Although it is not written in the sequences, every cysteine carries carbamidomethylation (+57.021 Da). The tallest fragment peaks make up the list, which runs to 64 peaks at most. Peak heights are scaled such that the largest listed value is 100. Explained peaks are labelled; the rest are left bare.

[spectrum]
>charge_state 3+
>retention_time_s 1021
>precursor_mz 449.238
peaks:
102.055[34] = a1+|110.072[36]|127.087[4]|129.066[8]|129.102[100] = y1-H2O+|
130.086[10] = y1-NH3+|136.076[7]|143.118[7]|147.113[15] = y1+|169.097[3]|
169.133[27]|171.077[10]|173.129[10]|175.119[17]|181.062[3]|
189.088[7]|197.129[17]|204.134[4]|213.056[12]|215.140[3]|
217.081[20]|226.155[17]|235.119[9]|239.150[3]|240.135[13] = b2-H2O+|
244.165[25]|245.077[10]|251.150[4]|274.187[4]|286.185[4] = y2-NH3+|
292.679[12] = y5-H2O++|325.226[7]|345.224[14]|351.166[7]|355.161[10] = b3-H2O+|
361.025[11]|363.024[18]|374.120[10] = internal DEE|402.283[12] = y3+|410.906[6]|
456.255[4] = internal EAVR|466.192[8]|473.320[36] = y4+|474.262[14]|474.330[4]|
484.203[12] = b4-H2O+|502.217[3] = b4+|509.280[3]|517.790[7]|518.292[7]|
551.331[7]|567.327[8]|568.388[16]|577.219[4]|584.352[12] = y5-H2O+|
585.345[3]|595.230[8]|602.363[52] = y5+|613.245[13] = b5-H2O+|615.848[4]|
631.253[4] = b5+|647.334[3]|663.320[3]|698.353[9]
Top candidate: EKDEEIEAVRK (almost certain, 99%)
Chemical formula: C56H96N16O22; Calculated mass: 1344.6885 Da; Intensity explained: 45%; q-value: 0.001; Source protein: Paramyosin (DPMN_112278, A0A9D4QQI0); Location: 500-510; Measured neutral mass: 1344.692 Da

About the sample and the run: Material from Dreissena polymorpha was analysed. Proteins were digested with trypsin. These spectra were measured on Q Exactive.